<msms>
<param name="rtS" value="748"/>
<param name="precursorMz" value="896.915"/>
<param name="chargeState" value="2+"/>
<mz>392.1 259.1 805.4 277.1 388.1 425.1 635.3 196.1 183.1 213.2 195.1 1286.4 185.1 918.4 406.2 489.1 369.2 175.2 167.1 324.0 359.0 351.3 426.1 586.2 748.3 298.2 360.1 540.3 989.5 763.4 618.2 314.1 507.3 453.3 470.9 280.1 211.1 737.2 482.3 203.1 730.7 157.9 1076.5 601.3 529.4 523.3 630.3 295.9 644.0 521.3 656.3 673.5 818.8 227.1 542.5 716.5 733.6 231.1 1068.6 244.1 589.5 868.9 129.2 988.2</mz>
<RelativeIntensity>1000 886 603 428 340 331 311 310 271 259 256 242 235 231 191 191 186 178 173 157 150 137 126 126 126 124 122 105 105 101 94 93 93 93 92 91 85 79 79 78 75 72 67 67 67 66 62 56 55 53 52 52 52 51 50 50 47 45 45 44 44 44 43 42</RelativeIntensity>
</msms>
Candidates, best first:
1. EM[Oxidation]ETPLSALGIQDGC[Carbamidomethyl]R | 99%
PTMs: oxidation on M2 and carbamidomethylation on C15 | Formula: C72H121N21O28S2 | Calculated mass: 1791.8131 Da | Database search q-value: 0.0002
Peak identities:
175.2  y1
259.1  b2-18
277.1  b2
388.1  b3-18
392.1  y3
406.2  b3
489.1  b4-18 or y4-18
507.3  y4 or b4
586.2  b5-18
618.2  y5-17
635.3  y5
644.0  y12(2+)
748.3  y6
805.4  y7
918.4  y8
989.5  y9
1076.5  y10

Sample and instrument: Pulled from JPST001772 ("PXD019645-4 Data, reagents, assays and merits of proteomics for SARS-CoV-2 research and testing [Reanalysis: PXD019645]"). Digestion of the proteins employed trypsin. The data come from Orbitrap Fusion Lumos. Fragment masses are of low resolution, good to about 0.5 m/z.